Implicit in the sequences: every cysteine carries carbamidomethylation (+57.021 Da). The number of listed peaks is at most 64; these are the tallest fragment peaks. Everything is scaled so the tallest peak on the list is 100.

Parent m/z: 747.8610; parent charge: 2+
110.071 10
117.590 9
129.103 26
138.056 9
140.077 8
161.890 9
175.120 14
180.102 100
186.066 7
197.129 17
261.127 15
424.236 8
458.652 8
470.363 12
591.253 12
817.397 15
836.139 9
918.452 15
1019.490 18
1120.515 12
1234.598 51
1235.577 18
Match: LM(+15.99)GGTTTAQ(+0.98)EEIAR (favoured)
Measured neutral mass: 1493.707 Da
Annotated peaks: 175.120 (y1); 197.129 (b2-64); 261.127 (b2); 817.397 (y7); 918.452 (y8); 1019.490 (y9); 1234.598 (y12)

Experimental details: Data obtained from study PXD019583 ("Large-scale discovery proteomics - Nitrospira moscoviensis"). Biological source: Nitrospira moscoviensis. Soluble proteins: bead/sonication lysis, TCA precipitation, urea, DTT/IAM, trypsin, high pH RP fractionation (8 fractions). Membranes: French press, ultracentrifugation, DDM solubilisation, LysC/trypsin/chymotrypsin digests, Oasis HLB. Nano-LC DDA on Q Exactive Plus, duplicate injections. Sample conditions: strain: M-1; genome: NZ_CP011801.1; material: cells; medium: NOB mineral salts medium with nitrite; setting: membrane bioreactor, steady state; extract: membrane protein fraction (DDM solubilised). The sample was digested using trypsin.